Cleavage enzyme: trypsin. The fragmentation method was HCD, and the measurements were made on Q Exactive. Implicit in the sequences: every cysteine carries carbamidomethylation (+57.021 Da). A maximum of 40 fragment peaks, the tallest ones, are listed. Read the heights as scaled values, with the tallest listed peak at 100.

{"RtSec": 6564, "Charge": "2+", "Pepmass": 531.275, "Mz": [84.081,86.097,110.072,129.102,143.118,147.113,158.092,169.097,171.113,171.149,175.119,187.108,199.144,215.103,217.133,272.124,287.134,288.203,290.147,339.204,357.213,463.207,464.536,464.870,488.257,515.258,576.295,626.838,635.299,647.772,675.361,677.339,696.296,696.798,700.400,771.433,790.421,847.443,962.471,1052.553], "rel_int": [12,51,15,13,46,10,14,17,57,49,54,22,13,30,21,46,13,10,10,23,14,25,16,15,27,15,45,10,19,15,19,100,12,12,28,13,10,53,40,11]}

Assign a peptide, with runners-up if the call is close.
VDGLTLCQR [99%]

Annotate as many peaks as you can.
86.097 is imm L/I, 143.118 is internal GL-CO, 158.092 is y1-NH3, 171.113 is internal GL, 175.119 is y1, 187.108 is a2, 215.103 is b2, 272.124 is b3, 463.207 is y3, 576.295 is y4, 677.339 is y5, 790.421 is y6, 847.443 is y7, 962.471 is y8

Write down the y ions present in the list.
y1, y3, y4, y5, y6, y7 and y8.

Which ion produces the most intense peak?
At m/z 677.339: y5, corresponding to the last 5 residues (TLCQR), charge 1+.

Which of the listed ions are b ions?
b2 and b3.

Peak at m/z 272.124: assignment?
The peak at m/z 272.124 is b3: the first 3 residues (VDG), charge 1+.